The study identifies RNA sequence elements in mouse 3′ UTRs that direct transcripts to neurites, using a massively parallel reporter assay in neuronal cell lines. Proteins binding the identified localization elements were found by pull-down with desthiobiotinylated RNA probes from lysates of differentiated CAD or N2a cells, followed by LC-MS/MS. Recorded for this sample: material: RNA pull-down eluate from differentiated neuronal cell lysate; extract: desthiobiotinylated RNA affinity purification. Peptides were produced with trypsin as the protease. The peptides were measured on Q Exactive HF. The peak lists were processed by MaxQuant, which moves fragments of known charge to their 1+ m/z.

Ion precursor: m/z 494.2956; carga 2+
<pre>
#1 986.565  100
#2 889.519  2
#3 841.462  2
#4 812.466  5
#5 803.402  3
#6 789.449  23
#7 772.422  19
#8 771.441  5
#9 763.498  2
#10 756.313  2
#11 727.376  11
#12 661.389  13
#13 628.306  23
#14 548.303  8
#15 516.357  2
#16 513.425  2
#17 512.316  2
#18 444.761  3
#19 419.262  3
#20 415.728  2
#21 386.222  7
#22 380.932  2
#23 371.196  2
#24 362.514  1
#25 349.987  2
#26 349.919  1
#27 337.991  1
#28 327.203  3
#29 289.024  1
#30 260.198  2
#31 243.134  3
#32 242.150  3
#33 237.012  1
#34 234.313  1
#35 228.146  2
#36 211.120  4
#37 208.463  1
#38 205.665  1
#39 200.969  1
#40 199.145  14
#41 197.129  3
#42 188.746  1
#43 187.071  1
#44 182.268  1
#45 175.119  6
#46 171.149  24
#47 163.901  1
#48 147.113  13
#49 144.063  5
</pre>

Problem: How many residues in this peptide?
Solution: It contains 9 residues.

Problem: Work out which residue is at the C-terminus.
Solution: K (lysine).

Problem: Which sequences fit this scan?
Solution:
* VVQLEGSKK	very high, 99%

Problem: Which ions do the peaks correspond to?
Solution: 147.113 y1, 419.262 y4, 548.303 y5, 661.389 y6, 789.449 y7, 444.761 y8(2+), 199.145 b2, 327.203 b3, 771.441 y7-H2O, 772.422 y7-NH3, 386.222 y7-H2O(2+), 171.149 a2, 371.196 int(QLE)

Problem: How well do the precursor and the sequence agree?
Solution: The calculated m/z equals 494.2953; accordingly, the error equals +0.6 ppm.